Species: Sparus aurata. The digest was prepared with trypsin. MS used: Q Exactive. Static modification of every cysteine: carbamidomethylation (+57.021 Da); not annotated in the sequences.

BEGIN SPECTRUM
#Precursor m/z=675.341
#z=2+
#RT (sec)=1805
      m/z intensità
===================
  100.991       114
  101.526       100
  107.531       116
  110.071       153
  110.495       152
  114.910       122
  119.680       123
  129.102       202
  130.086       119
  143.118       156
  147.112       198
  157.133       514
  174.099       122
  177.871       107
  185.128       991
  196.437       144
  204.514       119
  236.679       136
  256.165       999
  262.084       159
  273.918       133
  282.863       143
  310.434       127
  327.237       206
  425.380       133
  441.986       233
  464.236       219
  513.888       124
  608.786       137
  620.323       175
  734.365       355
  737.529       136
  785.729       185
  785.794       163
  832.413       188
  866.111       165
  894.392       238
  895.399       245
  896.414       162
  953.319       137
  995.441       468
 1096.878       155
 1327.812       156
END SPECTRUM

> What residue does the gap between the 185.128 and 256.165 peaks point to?
That is a gap of 71.037, so it matches alanine (A) (residue mass 71.037).

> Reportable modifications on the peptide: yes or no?
The answer is no.

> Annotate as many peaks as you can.
147.11 = y1; 464.24 = y4; 620.32 = y6; 734.37 = y7; 894.39 = y8; 995.44 = y9; 185.13 = b2; 256.17 = b3; 129.10 = y1-H2O; 130.09 = y1-NH3; 157.13 = a2; 262.08 = int TC; 895.40 = y8 M+1

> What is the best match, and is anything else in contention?
LAAVTCNGVDTTK (confidence 0.99)